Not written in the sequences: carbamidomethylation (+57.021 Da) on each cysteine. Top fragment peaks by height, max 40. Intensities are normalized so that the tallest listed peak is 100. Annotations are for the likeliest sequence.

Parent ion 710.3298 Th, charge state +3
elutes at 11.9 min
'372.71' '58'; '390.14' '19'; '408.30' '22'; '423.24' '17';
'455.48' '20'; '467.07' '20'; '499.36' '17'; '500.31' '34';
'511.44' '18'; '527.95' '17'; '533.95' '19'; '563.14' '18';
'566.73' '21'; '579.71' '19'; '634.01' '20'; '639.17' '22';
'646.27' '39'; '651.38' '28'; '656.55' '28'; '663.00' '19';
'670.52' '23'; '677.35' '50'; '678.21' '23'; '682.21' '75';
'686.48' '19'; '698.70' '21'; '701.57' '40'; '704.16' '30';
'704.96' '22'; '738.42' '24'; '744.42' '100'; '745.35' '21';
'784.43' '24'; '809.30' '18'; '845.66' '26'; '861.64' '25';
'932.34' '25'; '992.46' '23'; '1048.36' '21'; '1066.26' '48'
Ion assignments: 390.14 (y3 +KDQ), 744.42 (y6 +PEK), 845.66 (y7 +T), 932.34 (y8 +S), 467.07 (y8 2+), 566.73 (y10 2+ +SI), 639.17 (y12 2+ +GS), 408.30 (b5), 738.42 (b8 +SNE), 499.36 (b11 2+ +N(deam)GS), 533.95 (b12-H2O 2+), 634.01 (b14-H2O 2+), 861.64 (y16 2+ or b18-H2O 2+), 745.35 (y6 isotope)
Suggested sequence: AAGAHSNEN(deam)GSSISTPEKKDQ
Confidence in the match: 75%
Neutral mass: 2127.968 Da

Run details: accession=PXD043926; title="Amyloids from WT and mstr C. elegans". The sample originates from Caenorhabditis elegans. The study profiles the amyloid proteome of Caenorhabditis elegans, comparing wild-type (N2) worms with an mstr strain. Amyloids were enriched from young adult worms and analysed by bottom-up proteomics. Sample details: strain: N2; genotype: wild type; material: whole worms; time: young adult; extract: amyloid enrichment (water-recovered, NaCl-precipitated insoluble fraction). enzyme=trypsin. Peptides were fragmented with HCD and the spectra were recorded on Orbitrap Fusion Lumos. Fragment tolerance: 0.5 m/z.